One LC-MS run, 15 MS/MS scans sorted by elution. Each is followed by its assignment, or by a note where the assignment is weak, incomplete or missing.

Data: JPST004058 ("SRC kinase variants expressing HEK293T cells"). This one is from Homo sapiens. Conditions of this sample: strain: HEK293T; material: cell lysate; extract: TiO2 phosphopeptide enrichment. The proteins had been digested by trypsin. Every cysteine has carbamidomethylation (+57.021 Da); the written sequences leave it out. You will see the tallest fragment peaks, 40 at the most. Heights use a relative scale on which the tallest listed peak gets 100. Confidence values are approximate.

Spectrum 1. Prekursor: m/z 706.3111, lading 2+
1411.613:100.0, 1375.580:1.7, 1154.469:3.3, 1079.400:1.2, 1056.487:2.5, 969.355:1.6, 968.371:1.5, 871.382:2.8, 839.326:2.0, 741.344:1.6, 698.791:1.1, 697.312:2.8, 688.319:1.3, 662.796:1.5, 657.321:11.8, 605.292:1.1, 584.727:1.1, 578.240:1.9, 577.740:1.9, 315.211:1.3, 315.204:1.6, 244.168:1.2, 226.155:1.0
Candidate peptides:
  DLESKDEVPGS[+79.9663]R	60%
  something else	40%
Fragment assignments: 839.326 y7 | 688.319 b6 | 578.240 y5-NH3 | 741.344 y7-H3PO4 | 657.321 precursor-H3PO4++ | 697.312 precursor-H2O++ | 1411.613 precursor

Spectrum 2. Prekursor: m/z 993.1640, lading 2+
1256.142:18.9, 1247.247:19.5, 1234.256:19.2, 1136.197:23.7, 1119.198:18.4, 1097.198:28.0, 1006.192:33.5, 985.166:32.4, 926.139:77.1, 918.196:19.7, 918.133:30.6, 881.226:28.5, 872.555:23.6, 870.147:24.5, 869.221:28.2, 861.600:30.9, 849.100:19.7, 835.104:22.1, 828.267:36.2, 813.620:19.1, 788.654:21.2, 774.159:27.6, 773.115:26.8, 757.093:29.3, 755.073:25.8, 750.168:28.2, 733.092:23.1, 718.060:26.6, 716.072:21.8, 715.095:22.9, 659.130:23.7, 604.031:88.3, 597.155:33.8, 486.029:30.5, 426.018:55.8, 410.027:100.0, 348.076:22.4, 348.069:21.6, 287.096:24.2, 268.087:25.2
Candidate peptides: not identified

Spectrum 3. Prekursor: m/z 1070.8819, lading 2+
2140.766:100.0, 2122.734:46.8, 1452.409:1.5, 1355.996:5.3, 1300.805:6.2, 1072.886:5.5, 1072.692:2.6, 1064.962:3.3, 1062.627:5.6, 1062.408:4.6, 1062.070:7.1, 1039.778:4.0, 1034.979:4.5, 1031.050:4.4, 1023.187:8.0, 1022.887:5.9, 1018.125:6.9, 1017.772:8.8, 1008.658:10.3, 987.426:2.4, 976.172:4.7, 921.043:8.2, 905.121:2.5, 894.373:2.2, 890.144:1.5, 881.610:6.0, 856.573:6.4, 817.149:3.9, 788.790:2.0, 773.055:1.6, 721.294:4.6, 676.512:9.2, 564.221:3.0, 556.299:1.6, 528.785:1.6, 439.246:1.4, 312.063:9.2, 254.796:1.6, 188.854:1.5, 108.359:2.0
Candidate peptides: no confident match

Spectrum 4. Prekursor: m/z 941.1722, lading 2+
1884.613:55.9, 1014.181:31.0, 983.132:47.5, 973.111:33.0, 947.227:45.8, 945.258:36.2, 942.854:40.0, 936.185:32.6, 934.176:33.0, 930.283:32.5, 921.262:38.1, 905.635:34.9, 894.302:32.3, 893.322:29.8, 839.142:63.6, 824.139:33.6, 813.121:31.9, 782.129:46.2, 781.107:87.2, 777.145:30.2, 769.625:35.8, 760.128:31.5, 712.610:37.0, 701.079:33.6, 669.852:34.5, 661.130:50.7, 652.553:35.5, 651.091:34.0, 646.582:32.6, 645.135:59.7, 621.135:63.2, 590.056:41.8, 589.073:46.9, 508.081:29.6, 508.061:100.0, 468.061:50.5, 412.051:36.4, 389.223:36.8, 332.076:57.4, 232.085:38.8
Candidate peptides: no peptide assigned

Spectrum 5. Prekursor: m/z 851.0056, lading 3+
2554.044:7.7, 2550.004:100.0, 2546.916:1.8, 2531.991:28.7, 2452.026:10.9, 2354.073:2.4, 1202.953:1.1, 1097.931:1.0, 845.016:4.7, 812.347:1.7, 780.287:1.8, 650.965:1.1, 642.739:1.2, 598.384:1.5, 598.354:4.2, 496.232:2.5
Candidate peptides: none found

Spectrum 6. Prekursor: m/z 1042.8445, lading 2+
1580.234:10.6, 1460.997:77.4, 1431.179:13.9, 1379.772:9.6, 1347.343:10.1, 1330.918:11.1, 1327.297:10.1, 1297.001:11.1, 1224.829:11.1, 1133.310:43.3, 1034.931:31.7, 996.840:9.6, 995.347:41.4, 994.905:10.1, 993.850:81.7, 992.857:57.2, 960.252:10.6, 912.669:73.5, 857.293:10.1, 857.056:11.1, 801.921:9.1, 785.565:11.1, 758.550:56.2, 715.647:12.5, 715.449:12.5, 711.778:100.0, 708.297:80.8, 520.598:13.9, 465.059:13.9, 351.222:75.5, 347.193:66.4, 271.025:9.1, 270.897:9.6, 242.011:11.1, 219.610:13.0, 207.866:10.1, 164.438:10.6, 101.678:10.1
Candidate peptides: unidentified

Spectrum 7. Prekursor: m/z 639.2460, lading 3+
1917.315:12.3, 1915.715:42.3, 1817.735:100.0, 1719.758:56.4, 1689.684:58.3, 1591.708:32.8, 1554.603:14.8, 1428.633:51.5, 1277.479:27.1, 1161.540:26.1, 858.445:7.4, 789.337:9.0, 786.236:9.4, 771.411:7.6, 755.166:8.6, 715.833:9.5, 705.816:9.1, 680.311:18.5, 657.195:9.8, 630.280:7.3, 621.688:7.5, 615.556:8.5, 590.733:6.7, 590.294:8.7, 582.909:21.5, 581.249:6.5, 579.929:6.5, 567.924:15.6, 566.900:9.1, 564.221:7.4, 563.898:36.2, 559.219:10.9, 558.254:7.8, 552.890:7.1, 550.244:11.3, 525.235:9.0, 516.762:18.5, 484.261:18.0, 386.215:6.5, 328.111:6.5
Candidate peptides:
  AGYS[+79.9663]T[+79.9663]DESSSSSLHATR	45%
  AGY[+79.9663]ST[+79.9663]DESSSSSLHATR	35%
  AGY[+79.9663]S[+79.9663]TDESSSSSLHATR	5%
Protein match: RNA-binding protein FXR2 (FXR2, P51116); Location: 407-423
Fragment assignments, assuming the first: 484.261 y4 | 771.411 y7 | 386.215 y7++ | 858.445 y8 | 516.762 y10++ | 1161.540 y11 | 755.166 b6 | 630.280 y12-NH3++ | 680.311 y13-H3PO4++ | 1689.684 y15-H3PO4 | 657.195 b6-H3PO4 | 786.236 b7-H3PO4 | 1915.715 precursor

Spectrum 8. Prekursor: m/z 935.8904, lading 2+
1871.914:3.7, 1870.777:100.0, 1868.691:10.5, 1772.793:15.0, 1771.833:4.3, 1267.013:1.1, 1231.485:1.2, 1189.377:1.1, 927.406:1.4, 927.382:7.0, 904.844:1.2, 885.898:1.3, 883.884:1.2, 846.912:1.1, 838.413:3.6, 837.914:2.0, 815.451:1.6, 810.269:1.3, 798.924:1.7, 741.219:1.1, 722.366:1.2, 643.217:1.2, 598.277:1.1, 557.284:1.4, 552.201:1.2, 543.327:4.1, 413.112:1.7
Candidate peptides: none found

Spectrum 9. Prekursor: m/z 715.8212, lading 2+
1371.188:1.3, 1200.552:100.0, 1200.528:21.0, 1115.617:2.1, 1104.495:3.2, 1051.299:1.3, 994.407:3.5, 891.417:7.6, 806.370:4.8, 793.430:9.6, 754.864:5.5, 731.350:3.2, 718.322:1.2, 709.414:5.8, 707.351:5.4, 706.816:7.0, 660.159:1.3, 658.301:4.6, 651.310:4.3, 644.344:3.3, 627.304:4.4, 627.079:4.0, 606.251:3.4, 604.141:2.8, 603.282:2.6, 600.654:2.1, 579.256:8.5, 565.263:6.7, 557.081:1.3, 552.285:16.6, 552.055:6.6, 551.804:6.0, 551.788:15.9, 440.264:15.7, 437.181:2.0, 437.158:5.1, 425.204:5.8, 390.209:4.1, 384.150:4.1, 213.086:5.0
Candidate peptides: unassigned

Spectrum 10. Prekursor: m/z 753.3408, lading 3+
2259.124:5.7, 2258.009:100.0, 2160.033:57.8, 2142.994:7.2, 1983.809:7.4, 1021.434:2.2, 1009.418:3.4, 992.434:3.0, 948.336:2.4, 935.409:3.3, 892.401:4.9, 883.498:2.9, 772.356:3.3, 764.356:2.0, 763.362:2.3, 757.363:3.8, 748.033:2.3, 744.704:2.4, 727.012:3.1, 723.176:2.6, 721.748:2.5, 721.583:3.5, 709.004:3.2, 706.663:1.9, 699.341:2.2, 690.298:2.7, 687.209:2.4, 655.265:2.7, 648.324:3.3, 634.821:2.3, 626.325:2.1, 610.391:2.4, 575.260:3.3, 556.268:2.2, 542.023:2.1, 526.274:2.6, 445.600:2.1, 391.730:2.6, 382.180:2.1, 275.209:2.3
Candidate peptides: unknown

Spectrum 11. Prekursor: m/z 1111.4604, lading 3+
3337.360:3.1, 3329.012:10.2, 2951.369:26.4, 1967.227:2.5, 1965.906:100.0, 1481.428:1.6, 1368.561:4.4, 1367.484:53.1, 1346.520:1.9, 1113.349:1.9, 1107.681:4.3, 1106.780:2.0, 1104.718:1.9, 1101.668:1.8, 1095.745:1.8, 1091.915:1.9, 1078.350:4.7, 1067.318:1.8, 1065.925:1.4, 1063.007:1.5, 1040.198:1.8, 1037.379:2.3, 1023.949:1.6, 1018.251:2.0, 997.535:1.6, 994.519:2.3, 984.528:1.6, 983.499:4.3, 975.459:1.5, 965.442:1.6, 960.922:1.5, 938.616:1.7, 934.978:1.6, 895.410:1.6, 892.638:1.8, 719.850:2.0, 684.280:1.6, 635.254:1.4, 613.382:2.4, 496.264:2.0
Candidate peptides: no reliable match

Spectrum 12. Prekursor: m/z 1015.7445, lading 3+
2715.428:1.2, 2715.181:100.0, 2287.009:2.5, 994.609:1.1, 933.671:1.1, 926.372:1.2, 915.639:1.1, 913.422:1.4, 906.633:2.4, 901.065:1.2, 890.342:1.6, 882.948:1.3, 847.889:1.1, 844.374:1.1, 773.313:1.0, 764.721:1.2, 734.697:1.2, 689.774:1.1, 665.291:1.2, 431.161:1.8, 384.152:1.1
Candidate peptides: no peptide assigned

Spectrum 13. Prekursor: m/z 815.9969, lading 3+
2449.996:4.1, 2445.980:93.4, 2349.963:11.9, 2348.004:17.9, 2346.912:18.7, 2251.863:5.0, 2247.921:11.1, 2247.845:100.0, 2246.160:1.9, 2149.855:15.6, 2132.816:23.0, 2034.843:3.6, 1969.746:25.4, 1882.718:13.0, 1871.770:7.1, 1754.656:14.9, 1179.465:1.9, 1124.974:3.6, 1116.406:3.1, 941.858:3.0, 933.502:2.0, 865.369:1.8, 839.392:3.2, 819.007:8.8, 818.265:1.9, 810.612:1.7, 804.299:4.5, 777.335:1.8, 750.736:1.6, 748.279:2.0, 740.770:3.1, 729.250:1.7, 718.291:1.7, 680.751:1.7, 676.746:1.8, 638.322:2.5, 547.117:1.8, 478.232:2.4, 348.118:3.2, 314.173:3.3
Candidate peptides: unidentified

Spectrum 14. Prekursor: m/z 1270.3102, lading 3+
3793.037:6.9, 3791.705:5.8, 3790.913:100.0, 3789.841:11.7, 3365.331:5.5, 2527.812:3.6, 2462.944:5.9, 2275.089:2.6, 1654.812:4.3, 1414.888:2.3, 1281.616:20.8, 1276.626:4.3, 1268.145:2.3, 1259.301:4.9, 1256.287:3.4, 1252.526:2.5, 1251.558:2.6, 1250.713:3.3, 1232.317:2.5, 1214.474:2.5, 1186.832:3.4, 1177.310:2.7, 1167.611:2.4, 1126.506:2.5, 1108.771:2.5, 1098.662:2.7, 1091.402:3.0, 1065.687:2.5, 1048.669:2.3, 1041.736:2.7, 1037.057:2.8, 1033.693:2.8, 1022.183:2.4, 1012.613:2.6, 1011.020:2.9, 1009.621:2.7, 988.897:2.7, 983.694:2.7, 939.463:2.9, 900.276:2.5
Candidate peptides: not identified

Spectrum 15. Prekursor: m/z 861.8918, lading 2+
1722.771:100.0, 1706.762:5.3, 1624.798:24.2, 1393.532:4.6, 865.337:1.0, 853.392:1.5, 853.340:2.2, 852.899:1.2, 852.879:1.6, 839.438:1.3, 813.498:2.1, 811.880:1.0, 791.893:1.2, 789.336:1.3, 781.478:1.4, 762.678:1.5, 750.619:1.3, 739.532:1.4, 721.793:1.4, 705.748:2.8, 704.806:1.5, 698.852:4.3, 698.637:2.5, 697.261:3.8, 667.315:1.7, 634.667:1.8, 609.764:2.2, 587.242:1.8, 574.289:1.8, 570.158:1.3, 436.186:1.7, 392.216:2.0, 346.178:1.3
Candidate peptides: unidentified